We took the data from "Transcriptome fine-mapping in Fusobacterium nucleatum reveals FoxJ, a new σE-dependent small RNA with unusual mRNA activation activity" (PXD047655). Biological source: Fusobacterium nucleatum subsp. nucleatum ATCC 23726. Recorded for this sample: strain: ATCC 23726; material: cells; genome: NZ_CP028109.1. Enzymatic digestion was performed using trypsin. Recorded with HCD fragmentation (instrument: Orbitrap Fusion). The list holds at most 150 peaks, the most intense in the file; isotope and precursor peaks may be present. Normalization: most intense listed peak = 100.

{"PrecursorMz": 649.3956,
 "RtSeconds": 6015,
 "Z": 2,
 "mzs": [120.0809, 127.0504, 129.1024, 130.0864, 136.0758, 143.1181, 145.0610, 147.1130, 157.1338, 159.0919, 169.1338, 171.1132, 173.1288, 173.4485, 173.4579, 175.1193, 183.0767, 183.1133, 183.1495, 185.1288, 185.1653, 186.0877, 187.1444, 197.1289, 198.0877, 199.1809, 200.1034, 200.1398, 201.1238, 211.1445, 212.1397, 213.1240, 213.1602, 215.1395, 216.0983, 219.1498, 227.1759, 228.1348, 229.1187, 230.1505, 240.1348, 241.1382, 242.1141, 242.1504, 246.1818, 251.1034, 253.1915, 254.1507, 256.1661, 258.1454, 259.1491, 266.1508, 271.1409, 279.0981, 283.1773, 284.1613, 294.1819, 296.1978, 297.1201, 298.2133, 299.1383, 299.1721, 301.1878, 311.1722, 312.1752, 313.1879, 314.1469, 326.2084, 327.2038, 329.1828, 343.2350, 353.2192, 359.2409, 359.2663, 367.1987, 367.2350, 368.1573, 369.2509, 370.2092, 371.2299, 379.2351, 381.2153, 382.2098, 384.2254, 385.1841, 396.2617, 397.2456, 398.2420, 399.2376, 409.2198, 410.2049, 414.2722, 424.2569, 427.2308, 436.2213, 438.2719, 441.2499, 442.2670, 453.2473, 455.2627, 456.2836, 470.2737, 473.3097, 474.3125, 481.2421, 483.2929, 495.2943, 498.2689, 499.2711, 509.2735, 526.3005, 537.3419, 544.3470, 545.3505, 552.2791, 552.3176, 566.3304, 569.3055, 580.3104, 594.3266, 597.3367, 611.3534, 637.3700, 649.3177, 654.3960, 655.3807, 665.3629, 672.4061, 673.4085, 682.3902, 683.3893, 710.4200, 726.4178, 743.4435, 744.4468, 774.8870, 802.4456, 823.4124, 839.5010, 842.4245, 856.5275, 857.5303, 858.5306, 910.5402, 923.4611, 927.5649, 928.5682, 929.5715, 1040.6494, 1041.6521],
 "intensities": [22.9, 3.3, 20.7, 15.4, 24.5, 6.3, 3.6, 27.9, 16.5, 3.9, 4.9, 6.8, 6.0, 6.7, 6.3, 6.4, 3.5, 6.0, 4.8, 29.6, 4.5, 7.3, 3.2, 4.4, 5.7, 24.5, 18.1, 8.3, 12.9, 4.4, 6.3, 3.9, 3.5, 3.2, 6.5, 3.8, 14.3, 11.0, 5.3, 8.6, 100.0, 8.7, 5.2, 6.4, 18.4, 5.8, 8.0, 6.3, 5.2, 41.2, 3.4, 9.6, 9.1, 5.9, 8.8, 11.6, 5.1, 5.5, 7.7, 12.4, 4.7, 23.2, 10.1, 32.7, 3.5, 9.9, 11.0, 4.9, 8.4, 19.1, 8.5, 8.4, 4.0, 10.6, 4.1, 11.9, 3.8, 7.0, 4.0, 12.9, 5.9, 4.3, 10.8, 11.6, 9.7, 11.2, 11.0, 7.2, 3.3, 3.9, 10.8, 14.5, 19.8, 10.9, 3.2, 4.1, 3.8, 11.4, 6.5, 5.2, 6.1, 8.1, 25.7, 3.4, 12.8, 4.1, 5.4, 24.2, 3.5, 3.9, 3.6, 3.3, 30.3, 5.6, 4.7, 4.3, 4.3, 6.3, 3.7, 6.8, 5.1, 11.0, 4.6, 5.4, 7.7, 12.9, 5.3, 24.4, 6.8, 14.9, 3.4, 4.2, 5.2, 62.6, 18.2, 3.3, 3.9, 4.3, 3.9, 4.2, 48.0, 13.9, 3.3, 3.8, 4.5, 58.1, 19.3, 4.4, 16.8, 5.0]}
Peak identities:
147.1130: y1 +K
246.1818: y2 +V
359.2663: y3 +L
473.3097: y4 +N
544.3470: y5 +A
672.4061: y6 +Q
743.4435: y7 +A
856.5275: y8 +L
927.5649: y9 +A
1040.6494: y10 +L
145.0610: b2 +GS
258.1454: b3 +I
371.2299: b4 +L
442.2670: b5 +A
129.1024: y1-H2O
130.0864: y1-NH3
456.2836: y4-NH3
655.3807: y6-NH3
726.4178: y7-NH3
839.5010: y8-NH3
910.5402: y9-NH3
127.0504: b2-H2O
240.1348: b3-H2O
353.2192: b4-H2O
424.2569: b5-H2O
537.3419: b6-H2O
230.1505: a3
343.2350: a4
414.2722: a5
157.1338: LA-CO internal
173.1288: SI-CO internal
183.1133: SI-H2O internal
185.1288: LA internal
185.1653: LV-CO internal
186.0877: AN internal
199.1809: IL-CO internal
200.1034: AQ internal
200.1398: NL-CO internal
201.1238: SI internal
213.1602: LV internal
227.1759: IL internal
228.1348: NL internal
256.1661: ALA internal
271.1409: AQA internal
298.2133: ILA internal
299.1721: ANL internal
313.1879: LAQ internal
314.1469: QAN internal
327.2038: NLV internal
369.2509: LALA internal
384.2254: ALAQ internal
385.1841: AQAN internal
398.2420: ANLV internal
427.2308: QANL internal
241.1382: b3-H2O iso1
259.1491: b3 iso1
474.3125: y4 iso1
545.3505: y5 iso1
673.4085: y6 iso1
744.4468: y7 iso1
857.5303: y8 iso1
858.5306: y8 iso2
928.5682: y9 iso1
929.5715: y9 iso2
1041.6521: y10 iso1
Peptide call: GSILALAQANLVK
ID confidence: firm, 99%
Competing matches: none in contention
Modified residues: none; Elemental formula: C58H104N16O17; Error: +0.1 ppm; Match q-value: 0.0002; From protein: Porphobilinogen deaminase (hemC, Q8RFP5); Protein positions: 11-23